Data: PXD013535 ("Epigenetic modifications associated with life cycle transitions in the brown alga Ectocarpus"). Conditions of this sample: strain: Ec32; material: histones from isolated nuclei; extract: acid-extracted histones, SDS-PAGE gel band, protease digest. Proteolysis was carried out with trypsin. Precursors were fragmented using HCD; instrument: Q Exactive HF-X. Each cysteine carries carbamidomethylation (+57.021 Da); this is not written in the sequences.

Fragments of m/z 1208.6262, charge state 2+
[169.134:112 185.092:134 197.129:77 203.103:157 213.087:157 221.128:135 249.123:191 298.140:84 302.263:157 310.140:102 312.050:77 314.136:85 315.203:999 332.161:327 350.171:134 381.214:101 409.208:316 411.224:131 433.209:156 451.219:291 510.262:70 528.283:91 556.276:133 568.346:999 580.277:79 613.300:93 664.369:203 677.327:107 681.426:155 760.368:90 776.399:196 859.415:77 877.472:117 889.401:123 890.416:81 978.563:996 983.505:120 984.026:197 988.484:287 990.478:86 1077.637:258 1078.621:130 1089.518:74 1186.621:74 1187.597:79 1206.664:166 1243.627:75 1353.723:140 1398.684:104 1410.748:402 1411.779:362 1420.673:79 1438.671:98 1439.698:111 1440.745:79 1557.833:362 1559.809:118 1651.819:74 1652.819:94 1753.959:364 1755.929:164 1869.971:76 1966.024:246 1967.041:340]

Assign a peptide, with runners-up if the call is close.
TTFTPDPVFGFEVPAELPGVPAK, 0.99

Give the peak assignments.
169.134,internal PV-CO
185.092,b2-H2O+
197.129,internal PV
203.103,b2+
213.087,internal PD
221.128,internal TF-CO
249.123,internal TF
298.140,internal PAE
310.140,internal PDP
314.136,internal TPD
315.203,y3+
332.161,b3-H2O+
350.171,b3+
409.208,internal PDPV
411.224,internal PAEL
433.209,b4-H2O+
451.219,b4+
556.276,internal PDPVF
568.346,y6+
613.300,internal PDPVFG
677.327,internal PVFGFE
681.426,y7+
859.415,b8+
877.472,y17++
978.563,y10+
983.505,y19++
988.484,b9-H2O+
1077.637,y11+
1206.664,y12+
1353.723,y13+
1410.748,y14+
1420.673,b13-H2O+
1438.671,b13+
1557.833,y15+
1753.959,y17+
1966.024,y19+
1967.041,y19+ M+1